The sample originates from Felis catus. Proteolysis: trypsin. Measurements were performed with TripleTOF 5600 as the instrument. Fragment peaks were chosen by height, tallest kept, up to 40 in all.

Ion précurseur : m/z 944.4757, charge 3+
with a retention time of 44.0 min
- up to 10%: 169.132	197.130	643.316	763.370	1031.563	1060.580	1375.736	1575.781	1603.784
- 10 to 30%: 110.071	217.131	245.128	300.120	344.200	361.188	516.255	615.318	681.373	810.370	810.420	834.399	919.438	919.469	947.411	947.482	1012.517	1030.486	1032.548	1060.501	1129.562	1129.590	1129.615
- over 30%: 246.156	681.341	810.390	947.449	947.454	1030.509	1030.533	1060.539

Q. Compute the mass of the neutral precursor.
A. Result 2830.405 Da; calc: (m/z − 1.00728) × 3.

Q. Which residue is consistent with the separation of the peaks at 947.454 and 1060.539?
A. A gap of 113.085 fits leucine or isoleucine (L/I), residue mass 113.084.

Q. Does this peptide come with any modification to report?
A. Yes, this peptide has an iTRAQ 8-plex tag on the N-terminus.

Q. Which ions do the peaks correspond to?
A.
246.156	y2+
361.188	y3+
763.370	y7+
834.399	y8+
1030.509	y10+
1129.590	y11+
1375.736	y13+
681.341	b3+
810.390	b4+
947.454	b5+
1060.539	b6+
1603.784	b11+
1012.517	y10-H2O+
1032.548	a6+
1575.781	a11+
197.130	internal VP
245.128	internal PF
300.120	internal PDS
344.200	internal PFV
110.071	Imm-H

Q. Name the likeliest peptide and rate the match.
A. [iTRAQ8plex]-FNDEHIPDSPFVVPVASLSDDAR
Est. probability: 99%

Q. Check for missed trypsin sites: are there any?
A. Zero missed sites.

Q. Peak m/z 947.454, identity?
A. Ion: b5+. m/z: 947.454. Corresponds to the first 5 residues (FNDEH), charge 1+.

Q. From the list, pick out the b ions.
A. b3, b4, b5, b6 and b11.